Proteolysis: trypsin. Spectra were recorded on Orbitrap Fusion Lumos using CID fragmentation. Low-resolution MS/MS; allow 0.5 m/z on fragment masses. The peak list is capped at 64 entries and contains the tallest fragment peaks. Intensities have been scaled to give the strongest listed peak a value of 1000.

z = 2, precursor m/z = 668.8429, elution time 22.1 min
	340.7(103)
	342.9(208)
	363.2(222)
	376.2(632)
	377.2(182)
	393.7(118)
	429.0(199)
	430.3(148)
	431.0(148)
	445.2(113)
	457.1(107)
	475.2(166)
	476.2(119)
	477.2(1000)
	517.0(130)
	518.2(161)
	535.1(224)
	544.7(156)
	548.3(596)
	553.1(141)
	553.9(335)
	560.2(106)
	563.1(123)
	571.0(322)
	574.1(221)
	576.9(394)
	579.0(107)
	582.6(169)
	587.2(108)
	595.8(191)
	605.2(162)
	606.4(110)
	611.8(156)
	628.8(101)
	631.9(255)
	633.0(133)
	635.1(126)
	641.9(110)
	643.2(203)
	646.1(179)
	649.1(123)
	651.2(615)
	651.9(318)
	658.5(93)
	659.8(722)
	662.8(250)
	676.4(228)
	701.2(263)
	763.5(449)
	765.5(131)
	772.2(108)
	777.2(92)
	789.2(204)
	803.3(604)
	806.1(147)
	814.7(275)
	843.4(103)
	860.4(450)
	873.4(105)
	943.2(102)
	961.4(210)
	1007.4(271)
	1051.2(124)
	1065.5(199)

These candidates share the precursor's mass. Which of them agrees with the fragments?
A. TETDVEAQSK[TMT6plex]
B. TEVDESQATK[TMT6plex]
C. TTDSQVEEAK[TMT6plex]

Candidate B.

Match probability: 99%
Assignments: y1 at 376.2, y2 at 477.2, y3 at 548.3, y4 at 676.4, y5 at 763.5, y7 at 1007.4, y8²⁺ at 553.9, b4 at 445.2, b5 at 574.1, b7 at 789.2, b8 at 860.4, b9 at 961.4, b6-H2O at 643.2, b7-NH3 at 772.2, b8-NH3 at 843.4, b9-H2O at 943.2, parent-H2O²⁺ at 659.8, y1 isotope at 377.2